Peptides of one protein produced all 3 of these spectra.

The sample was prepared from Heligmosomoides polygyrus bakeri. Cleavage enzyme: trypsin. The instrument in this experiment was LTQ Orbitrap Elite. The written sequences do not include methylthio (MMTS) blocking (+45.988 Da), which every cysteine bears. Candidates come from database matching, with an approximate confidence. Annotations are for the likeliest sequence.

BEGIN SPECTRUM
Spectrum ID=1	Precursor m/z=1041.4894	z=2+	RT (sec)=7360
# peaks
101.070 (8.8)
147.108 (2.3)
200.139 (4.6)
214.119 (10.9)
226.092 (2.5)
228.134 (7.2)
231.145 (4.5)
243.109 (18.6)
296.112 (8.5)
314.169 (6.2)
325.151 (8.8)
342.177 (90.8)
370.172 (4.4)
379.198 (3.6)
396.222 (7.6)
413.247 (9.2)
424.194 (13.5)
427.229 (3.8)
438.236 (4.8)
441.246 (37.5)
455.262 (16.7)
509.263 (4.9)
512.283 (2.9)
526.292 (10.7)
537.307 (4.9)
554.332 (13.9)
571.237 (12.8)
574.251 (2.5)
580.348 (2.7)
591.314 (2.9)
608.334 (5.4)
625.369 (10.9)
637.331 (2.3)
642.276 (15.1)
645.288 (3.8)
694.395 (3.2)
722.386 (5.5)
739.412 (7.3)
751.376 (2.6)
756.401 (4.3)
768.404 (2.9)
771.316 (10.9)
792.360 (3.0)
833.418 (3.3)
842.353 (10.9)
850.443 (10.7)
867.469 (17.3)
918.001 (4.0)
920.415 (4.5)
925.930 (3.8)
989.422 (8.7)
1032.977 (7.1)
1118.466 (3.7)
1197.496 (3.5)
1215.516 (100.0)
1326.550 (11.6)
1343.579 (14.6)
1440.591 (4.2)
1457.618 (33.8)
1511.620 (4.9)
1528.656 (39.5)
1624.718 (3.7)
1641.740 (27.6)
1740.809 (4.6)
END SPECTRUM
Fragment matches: {"296.112": "y2 +CK", "571.237": "y4 +FQ", "642.276": "y5 +A", "771.316": "y6 +E", "842.353": "y7 +A", "989.422": "y8 +F", "1118.466": "y9 +E", "1215.516": "y10 +P", "1343.579": "y11 +Q", "1457.618": "y12 +N", "1528.656": "y13 +A", "1641.740": "y14 +L", "1740.809": "y15 +V", "214.119": "b2 +VN", "342.177": "b3 +Q", "441.246": "b4 +V", "554.332": "b5 +L", "625.369": "b6 +A", "739.412": "b7 +N", "867.469": "b8 +Q", "1326.550": "y11-NH3", "1440.591": "y12-NH3", "1511.620": "y13-NH3", "1624.718": "y14-NH3", "925.930": "y16-H2O^2", "325.151": "b3-NH3", "537.307": "b5-NH3", "608.334": "b6-NH3", "722.386": "b7-NH3", "850.443": "b8-NH3", "1032.977": "precursor-NH3^2", "200.139": "internal QV-CO", "228.134": "internal QV", "243.109": "internal NQ", "427.229": "internal LANQ", "455.262": "internal NQVL", "574.251": "internal PEFAE", "645.288": "internal PEFAEA", "101.070": "imm(Q)"}
Likeliest peptide: VNQVLANQPEFAEAFQCK
ID confidence: near certain, 99%

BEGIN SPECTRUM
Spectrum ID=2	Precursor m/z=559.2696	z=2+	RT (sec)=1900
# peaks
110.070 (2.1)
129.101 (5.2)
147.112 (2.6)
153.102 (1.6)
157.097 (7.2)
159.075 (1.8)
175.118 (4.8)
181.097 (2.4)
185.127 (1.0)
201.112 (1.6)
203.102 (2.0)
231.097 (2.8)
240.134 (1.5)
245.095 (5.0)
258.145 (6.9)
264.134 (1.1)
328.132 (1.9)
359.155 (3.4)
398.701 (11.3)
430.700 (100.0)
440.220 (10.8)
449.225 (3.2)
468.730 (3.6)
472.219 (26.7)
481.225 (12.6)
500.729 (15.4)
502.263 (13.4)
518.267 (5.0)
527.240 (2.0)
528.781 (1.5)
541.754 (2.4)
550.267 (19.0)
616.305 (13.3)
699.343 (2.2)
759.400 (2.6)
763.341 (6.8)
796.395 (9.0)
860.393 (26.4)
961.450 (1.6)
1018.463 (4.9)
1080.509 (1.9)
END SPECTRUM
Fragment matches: {"175.118": "y1 +R", "502.263": "y4 +PTE", "616.305": "y5 +N", "763.341": "y6 +M[Oxidation]", "860.393": "y7 +P", "430.700": "y7^2", "961.450": "y8 +T", "481.225": "y8^2", "1018.463": "y9 +G", "157.097": "b2 +VG", "258.145": "b3 +T", "699.343": "y6-CH4SO", "796.395": "y7-CH4SO", "398.701": "y7-CH4SO^2", "449.225": "y8-CH4SO^2", "472.219": "y8-H2O^2", "500.729": "y9-H2O^2", "240.134": "b3-H2O", "129.101": "a2", "550.267": "precursor-H2O^2", "159.075": "internal GT", "203.102": "internal TE-CO", "231.097": "internal TE", "245.095": "internal PM[Oxidation]"}
Likeliest peptide: VGTPM[Oxidation]NPTER
ID confidence: near certain, 99%

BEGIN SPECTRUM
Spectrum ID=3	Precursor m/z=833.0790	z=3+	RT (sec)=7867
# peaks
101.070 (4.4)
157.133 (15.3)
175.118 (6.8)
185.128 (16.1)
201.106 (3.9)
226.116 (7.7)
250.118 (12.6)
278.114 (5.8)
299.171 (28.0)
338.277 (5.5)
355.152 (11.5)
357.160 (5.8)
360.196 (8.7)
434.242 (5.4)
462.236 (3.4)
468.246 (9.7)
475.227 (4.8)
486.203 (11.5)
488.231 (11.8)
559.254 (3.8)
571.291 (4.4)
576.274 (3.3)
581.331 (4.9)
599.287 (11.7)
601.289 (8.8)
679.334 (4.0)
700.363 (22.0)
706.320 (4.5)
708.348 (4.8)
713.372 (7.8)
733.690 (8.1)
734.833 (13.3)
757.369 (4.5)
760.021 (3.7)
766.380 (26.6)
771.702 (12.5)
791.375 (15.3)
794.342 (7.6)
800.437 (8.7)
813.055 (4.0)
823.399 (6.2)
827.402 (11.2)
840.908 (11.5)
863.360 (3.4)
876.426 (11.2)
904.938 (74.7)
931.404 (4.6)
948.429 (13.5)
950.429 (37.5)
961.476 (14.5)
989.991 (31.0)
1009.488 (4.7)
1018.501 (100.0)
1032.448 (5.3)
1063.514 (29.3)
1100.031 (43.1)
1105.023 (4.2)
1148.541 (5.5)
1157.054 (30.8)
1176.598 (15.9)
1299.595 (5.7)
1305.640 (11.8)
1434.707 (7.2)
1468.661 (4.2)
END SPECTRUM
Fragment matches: {"175.118": "y1 +R", "360.196": "y3 +QG", "475.227": "y4 +D", "794.342": "y7 +GFD", "931.404": "y8 +H", "1032.448": "y9 +T", "706.320": "y12^2 +HEI", "1468.661": "y13 +G", "734.833": "y13^2", "791.375": "y14^2 +I", "840.908": "y15^2 +V", "876.426": "y16^2 +A", "904.938": "y17^2 +G", "961.476": "y18^2 +I", "989.991": "y19^2 +G", "1018.501": "y20^2 +G", "1100.031": "y21^2 +Y", "733.690": "y21^3", "1157.054": "y22^2 +N", "771.702": "y22^3", "185.128": "b2 +AL", "299.171": "b3 +N", "462.236": "b4 +Y", "576.274": "b6 +GG", "1009.488": "y20-H2O^2", "1148.541": "y22-NH3^2", "559.254": "b6-NH3", "157.133": "a2", "434.242": "a4", "827.402": "precursor-NH3^3", "250.118": "internal NY-CO", "278.114": "internal NY", "101.070": "imm(Q)"}
Likeliest peptide: ALNYGGIGAVIGHEITHGFDDQGR
ID confidence: near certain, 99%

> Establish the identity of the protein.
Neprilysin (HPBE_LOCUS16585, A0A183G4V6).

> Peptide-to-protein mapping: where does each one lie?
ALNYGGIGAVIGHEITHGFDDQGR (507-530), VNQVLANQPEFAEAFQCK (654-671), VGTPMNPTER (672-681).

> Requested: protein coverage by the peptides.
Coverage 8% (52/685 residues).